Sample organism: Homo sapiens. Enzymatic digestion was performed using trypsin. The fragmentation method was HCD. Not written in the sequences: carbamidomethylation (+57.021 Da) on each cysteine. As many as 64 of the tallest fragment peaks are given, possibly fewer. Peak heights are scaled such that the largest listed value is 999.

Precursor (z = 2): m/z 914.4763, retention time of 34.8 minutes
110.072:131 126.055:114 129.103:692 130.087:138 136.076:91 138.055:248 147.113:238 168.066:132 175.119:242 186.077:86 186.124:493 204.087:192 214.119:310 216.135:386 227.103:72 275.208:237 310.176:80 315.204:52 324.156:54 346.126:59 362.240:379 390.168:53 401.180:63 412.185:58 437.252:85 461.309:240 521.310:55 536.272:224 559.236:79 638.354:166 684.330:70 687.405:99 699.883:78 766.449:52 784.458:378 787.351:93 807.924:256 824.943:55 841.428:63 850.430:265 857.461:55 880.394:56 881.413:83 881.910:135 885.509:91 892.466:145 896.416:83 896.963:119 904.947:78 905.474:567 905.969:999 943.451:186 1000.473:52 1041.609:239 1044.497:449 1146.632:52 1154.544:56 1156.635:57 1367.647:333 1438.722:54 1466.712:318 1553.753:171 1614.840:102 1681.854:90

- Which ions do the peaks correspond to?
  prec-NH3 2+	905.97
y1-H2O	129.10
prec-H2O 2+	905.47
a2	186.12
b9	1044.50
internal-SK	216.14
y3	362.24
y7	784.46
b12	1367.65
b13	1466.71
b2	214.12
y14 2+	807.92
y4	461.31
y9	1041.61
y1	147.11
y2	275.21
b8	943.45
b14	1553.75
internal-PPEVSK	638.35
y1-NH3	130.09
y14	1614.84
y6	687.41
b7	787.35
y8	885.51
b15	1681.85
b5	559.24
y12 2+	699.88
internal-PE	227.10
b12 2+	684.33
b15 2+	841.43
internal-SEE	346.13
b4-H2O	412.19
y10	1156.64
y9 2+	521.31
y15 2+	857.46
a13	1438.72
internal-PPE	324.16
y7-H2O	766.45
internal-VSK	315.20

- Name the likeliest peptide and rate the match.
  NVSEELDRTPPEVSKK
Confidence: secure
Lower-ranked matches: none close

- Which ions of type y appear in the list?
  y1, y2, y3, y4, y6, y7, y8, y9, y10, y12, y14 and y15.

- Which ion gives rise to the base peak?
  m/z 905.969 represents prec-NH3 2+, namely the whole peptide after loss of ammonia.

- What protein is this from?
  Splicing factor 3B subunit 3 (SF3B3, Q15393), residues 1192 to 1207.

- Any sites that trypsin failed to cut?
  2, namely after R8 and K15.